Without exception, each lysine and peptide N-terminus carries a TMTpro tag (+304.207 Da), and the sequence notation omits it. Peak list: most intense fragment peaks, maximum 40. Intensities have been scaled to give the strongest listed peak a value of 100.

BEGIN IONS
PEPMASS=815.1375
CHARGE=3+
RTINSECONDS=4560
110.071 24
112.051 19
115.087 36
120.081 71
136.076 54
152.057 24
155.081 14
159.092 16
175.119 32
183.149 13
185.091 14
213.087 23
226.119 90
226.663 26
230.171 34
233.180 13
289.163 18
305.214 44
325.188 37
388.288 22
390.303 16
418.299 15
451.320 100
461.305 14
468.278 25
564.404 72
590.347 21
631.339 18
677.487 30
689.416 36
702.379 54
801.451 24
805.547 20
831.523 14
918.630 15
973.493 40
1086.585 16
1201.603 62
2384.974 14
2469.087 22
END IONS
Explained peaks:
451.320 → y1
564.404 → y2
677.487 → y3
805.547 → y4
918.630 → y5
468.278 → b1
631.339 → b2
702.379 → b3
801.451 → b4
973.493 → b6
1086.585 → b7
1201.603 → b8
185.091 → internal DP-CO
213.087 → internal DP
226.119 → internal PQ
325.188 → internal PQV
136.076 → imm. Y
305.214 → whole tag
Proposed sequence: YYAVGDIDPQVIQLLK
Match confidence: confident, 99%
PTMs: only the fixed ones | Chemical formula: C102[13C]14H185N21[15N]4O31 | Calculated monoisotopic mass: 2442.4019 Da | Mass error: -4.6 ppm | Bonds covered: 12 of 15 | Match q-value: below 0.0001 | Residues the ladder does not order: G5-D6, P9-V11

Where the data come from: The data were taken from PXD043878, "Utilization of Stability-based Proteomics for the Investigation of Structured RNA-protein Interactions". This sample is of Homo sapiens origin. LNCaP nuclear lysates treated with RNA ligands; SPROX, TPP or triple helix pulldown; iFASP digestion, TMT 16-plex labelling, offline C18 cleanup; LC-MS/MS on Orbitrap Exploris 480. Digestion of the proteins employed trypsin. MS instrument: Orbitrap Exploris 480 | fragmentation: HCD.